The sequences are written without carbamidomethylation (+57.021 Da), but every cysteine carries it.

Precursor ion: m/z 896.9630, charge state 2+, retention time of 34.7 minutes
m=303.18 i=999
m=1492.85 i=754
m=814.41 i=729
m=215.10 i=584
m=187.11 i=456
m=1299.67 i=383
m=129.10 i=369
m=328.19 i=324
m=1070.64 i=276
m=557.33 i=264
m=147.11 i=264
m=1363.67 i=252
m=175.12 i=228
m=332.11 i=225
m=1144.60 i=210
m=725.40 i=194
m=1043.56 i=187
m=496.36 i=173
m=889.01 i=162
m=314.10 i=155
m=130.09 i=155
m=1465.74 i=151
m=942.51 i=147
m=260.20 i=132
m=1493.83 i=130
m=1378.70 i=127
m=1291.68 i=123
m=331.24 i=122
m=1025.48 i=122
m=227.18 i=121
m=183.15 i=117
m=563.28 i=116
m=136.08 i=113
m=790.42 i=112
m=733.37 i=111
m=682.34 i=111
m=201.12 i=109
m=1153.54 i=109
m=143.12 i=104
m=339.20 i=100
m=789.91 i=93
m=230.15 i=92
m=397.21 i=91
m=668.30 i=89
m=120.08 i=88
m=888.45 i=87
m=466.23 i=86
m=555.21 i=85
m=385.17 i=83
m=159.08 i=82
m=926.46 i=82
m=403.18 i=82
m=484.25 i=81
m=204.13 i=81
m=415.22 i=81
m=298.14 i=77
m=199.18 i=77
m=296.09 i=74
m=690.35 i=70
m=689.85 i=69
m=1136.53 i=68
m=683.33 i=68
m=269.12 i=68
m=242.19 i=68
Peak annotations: 120.08 F immonium, 129.10 y_1-H2O, 130.09 y_1-NH3, 147.11 y_1, 187.11 a_2, 201.12 LS internal, 215.10 b_2, 230.15 TK internal, 242.19 y_2-H2O, 260.20 y_2, 298.14 PEA internal, 328.19 b_3, 331.24 y_3, 397.21 b_4-H2O, 415.22 b_4, 557.33 y_5, 668.30 PCPEAI internal, 689.85 y_12²⁺, 690.35 y_12²⁺ isotope, 733.37 y_13²⁺, 789.91 y_14²⁺, 790.42 y_14²⁺ isotope, 814.41 y_7, 888.45 precursor-NH3²⁺, 942.51 y_8, 1043.56 y_9, 1144.60 y_10, 1291.68 y_11, 1378.70 y_12, 1465.74 y_13
Sequence: DVLSSFTTKPCPEAIK (near certain)
Modifications: only the fixed ones; Intensity explained: 48%; Backbone bonds with an ion: 12 of 15; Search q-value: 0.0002; Protein match: Tetraspanin (CD9, A0A9L0RYK0); Position in protein: 214-229; Order not fixed by the main ion series: D1-V2, P10-C11, P12-E13

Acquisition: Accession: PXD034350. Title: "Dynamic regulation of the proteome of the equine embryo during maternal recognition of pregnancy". Sample organism: Equus caballus. Embryo samples concentrated on 10K Amicon filters, short SDS-PAGE, in-gel reduction, alkylation, LysC and trypsin digestion; nano-LC on a 50 cm C18 EasySpray column coupled to a Q Exactive HF-X, data-dependent acquisition, MaxQuant analysis. The proteins had been digested by trypsin. Peptide fragmentation: HCD.